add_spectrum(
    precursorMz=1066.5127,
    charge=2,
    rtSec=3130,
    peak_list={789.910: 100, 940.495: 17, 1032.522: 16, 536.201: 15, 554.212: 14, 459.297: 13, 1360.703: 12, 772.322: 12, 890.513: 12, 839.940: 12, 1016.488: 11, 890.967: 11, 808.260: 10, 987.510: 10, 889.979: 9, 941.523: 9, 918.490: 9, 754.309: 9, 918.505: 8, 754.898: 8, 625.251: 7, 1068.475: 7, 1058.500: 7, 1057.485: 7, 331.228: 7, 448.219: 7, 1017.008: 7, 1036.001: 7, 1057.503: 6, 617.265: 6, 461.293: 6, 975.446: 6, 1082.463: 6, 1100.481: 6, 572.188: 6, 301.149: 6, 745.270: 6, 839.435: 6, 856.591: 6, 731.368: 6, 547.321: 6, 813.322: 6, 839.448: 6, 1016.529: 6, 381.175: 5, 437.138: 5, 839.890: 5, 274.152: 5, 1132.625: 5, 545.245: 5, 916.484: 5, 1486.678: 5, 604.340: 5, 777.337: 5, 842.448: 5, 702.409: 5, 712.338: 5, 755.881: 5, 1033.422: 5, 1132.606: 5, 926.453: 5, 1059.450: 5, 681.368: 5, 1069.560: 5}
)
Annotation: 301.149 -> int. VNS; 331.228 -> y3+; 437.138 -> b4-H2O+; 448.219 -> int. AFTQ; 459.297 -> y5+; 536.201 -> b5-H2O+; 554.212 -> b5+; 625.251 -> b6+; 702.409 -> y7+; 754.309 -> b7-H2O+; 772.322 -> b7+; 789.910 -> y15++; 839.448 -> y16++; 889.979 -> y17++; 918.490 -> y9+; 940.495 -> y18++; 1032.522 -> y10+; 1057.503 -> prec-H2O++; 1082.463 -> b10-H2O+; 1100.481 -> b10+; 1360.703 -> y13+
Assignment: TC[+47.9847]TTVAFTQVNSEDKGALAK
P(correct): 85%
Not ruled out: something else, probability 15%
Molecular formula: C88H146N24O35S | Calculated monoisotopic mass: 2131.0103 Da | Mass error: +0.3 ppm | Bonds covered: 11 of 19 | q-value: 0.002 | Protein: Large ribosomal subunit protein eL8 (RPL7A, P62424) | Observed mass: 2131.011 Da | Residues whose order the peaks leave open: T1-C2, T8-V10, S12-E13, D14-K15, G16-A17, L18-K20

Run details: In terms of species, the sample is from Homo sapiens. Enzymatic digestion was performed using trypsin. MS used: timsTOF Pro.